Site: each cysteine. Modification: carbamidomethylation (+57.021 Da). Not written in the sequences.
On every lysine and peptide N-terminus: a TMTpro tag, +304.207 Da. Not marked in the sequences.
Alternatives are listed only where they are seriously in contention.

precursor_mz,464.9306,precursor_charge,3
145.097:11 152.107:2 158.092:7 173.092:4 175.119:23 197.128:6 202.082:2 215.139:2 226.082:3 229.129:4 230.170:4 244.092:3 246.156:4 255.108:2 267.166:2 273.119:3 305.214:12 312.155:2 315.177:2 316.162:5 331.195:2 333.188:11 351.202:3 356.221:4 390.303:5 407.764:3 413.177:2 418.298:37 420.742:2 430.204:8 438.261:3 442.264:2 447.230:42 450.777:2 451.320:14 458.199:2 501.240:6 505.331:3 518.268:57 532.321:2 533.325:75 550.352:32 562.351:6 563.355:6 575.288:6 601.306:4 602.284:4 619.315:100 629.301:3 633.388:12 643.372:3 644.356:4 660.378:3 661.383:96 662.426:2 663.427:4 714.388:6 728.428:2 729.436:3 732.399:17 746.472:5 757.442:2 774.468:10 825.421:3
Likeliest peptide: LDQLTANSAR, probability 99%
Elemental formula: C52[13C]7H102N16[15N]2O20
From protein: Glial fibrillary acidic protein (GFAP, P14136)
Position in protein: 127-136
Organism: Homo sapiens
Measured neutral mass: 1391.770 Da
Order not fixed by the main ion series: none
Identified fragments:
145.097	int. TA-CO
158.092	y1-NH3
173.092	int. TA
175.119	y1
197.128	int. LT-H2O
202.082	int. NS
215.139	int. LT
229.129	y2-NH3
244.092	int. DQ
246.156	y2
255.108	int. ANS-H2O
273.119	int. ANS
305.214	intact tag
315.177	y3-H2O
316.162	y3-NH3
333.188	y3
390.303	a1
418.298	b1
430.204	y4-NH3
447.230	y4
501.240	y5-NH3
505.331	a2
518.268	y5
533.325	b2
601.306	y6-H2O
602.284	y6-NH3
619.315	y6
633.388	a3
643.372	b3-H2O
644.356	b3-NH3
661.383	b3
714.388	y7-H2O
732.399	y7
746.472	a4
757.442	b4-NH3
774.468	b4

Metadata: The origin of the sample is Homo sapiens. Recorded for this sample: run type: fraction series; extract: Fe-NTA phosphopeptide enrichment; fraction: 21. The proteins underwent trypsin digestion. These are HCD spectra acquired on Orbitrap Ascend.